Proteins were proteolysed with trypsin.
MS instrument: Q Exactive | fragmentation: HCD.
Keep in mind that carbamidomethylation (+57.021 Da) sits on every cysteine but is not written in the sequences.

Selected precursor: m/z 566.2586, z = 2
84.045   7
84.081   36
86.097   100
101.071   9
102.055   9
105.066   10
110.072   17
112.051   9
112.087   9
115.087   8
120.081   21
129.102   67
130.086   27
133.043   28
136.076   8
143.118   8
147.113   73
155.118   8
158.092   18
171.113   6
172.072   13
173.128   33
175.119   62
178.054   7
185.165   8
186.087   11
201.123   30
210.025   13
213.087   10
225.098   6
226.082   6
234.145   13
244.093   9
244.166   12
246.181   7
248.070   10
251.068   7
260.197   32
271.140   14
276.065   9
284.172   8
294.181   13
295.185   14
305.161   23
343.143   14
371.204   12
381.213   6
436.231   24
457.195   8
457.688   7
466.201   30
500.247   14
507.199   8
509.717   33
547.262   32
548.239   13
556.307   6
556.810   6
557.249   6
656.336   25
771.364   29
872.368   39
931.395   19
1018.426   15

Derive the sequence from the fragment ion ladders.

Converting the precursor at m/z 566.2586 (2+) to neutral mass gives 1130.503 Da.

y series read C-terminus first; origin at water plus a proton (19.018):
y1 147.113: +128.095 = K
y2 284.172: +137.059 = H
y3 371.204: +87.032 = S
y4 500.247: +129.043 = E
y? 656.336: +156.089 = a gap, perhaps R, or G + V
y? 771.364: +115.028 = D
y? 931.395: +160.031 = C(+57.02)
y? 1018.426: +87.031 = S
Beyond the last y ion, up to the whole peptide (MH+): 113.08 = L/I

Reading, N- to C-terminus: LSCD<gap 156.089>ESHK (unresolved stretches are given as masses). Any L could be I.

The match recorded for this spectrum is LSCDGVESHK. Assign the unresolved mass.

GV weighs 156.090, for the gap of 156.089.
Peptide mass: 1130.503 Da (calculated).

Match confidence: secure
Peak assignments: 147.113 y1; 284.172 y2; 371.204 y3; 500.247 y4; 656.336 y6; 771.364 y7; 931.395 y8; 466.201 y8(2+); 1018.426 y9; 509.717 y9(2+); 201.123 b2; 129.102 y1-H2O; 130.086 y1-NH3; 457.195 y8-H2O(2+); 457.688 y8-NH3(2+); 343.143 b3-H2O; 173.128 a2; 557.249 p-H2O(2+); 225.098 int(SH); 248.070 int(SC); 276.065 int(CD); 84.045 E-H2O immonium; 84.081 K-NH3 immonium; 86.097 L/I immonium; 102.055 E immonium; 110.072 H immonium; 133.043 C(cam) immonium